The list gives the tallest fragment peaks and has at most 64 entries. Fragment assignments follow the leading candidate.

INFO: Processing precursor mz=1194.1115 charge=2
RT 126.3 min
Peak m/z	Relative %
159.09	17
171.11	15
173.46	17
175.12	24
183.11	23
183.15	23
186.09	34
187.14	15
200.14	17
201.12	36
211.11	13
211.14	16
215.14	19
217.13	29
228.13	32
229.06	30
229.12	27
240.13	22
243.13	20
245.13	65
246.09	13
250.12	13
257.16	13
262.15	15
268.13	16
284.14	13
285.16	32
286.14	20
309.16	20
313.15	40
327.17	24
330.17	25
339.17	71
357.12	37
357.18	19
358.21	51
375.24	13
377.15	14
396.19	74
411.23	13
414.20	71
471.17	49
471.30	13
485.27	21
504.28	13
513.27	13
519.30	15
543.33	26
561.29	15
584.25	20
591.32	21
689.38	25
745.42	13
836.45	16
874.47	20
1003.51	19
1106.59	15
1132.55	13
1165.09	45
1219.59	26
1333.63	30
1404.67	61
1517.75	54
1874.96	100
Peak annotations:
- 175.12: y1
- 262.15: y2
- 375.24: y3
- 504.28: y4
- 745.42: y6
- 874.47: y7
- 1003.51: y8
- 1132.55: y9
- 1219.59: y10
- 1333.63: y11
- 1404.67: y12
- 1517.75: y13
- 1874.96: y16
- 229.12: b2
- 357.18: b3
- 414.20: b4
- 513.27: b5
- 358.21: y3-NH3
- 211.11: b2-H2O
- 339.17: b3-H2O
- 396.19: b4-H2O
- 201.12: a2
- 485.27: a5
- 186.09: int(QG)
- 200.14: int(VQ-CO)
- 215.14: int(EI-CO)
- 217.13: int(PF-CO)
- 228.13: int(VQ)
- 243.13: int(EI)
- 245.13: int(PF)
- 285.16: int(VQG)
- 330.17: int(EIS)
- 471.30: int(PFII)
Sequence: EVQGVPFIIANSEEEIQEISR
Conf.: firm
Elemental formula: C104H167N27O37
Monoisotopic mass: 2386.2016 Da
Precursor mass error: +2.9 ppm
Share of listed intensity explained: 62%
Bonds covered: 16 of 20
Organism: Fusobacterium nucleatum
Neutral mass: 2386.208 Da

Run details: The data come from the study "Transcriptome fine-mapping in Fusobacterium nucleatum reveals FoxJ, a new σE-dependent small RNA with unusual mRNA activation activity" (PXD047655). Sample: Fusobacterium nucleatum subsp. nucleatum ATCC 23726. The sample: strain: ATCC 23726; material: cells; genome: NZ_CP028109.1. The proteins underwent trypsin digestion. These are HCD spectra acquired on Orbitrap Fusion.